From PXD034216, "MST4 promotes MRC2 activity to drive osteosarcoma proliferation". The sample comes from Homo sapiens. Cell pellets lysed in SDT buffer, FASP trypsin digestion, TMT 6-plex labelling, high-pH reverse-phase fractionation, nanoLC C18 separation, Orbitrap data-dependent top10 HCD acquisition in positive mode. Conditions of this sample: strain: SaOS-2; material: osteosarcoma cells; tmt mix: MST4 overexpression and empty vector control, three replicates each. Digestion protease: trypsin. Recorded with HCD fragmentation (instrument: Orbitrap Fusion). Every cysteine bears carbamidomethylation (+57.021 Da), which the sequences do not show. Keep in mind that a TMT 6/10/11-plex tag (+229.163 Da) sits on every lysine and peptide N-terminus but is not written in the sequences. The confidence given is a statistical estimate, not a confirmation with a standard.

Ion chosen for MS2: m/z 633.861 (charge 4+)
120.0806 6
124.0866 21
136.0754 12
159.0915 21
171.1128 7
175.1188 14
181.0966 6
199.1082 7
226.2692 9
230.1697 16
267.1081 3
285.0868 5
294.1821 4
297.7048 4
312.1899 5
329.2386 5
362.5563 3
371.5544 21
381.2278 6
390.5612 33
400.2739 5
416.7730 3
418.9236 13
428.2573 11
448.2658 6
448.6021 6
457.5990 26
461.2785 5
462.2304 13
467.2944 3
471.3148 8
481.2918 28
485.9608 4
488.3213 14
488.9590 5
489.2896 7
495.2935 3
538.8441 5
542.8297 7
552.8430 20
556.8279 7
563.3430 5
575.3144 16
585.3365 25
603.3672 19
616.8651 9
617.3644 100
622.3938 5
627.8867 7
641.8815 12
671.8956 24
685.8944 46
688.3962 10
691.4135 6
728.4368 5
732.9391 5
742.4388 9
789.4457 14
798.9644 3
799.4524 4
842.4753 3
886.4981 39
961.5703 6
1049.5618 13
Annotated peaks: 617.3644 [b7++], 685.8944 [b8++], 886.4981 [y8], 457.5990 [b8+++], 552.8430 [b6++], 230.1697 [cleaved tag], 575.3144 [y5], 488.3213 [b5++], 789.4457 [y7], 175.1188 [y1], 462.2304 [y4], 1049.5618 [y9], 136.0754 [imm Y], 688.3962 [y6], 742.4388 [b9++], 471.3148 [b3], 171.1128 [int(IG)], 199.1082 [int(PT)], 120.0806 [imm F], 181.0966 [int(PT-H2O)], 312.1899 [int(PTI)], 329.2386 [b1], 400.2739 [b2], 294.1821 [int(PTI-H2O)], 495.2935 [b9+++], 267.1081 [int(EH)]
Proposed peptides: {"VAAFKEEHIYPTIIGTER": "almost certain, 99%"}
Modifications: only the fixed ones | Calculated monoisotopic mass: 2531.4154 Da | Matched intensity: 53% | Bonds covered: 14 of 17 | Protein: Pseudouridylate synthase 1 homolog (PUS1, Q9Y606) | Protein positions: 365-382 | Organism: Homo sapiens | Order not shown by the fragments: F4-K5, G15-E17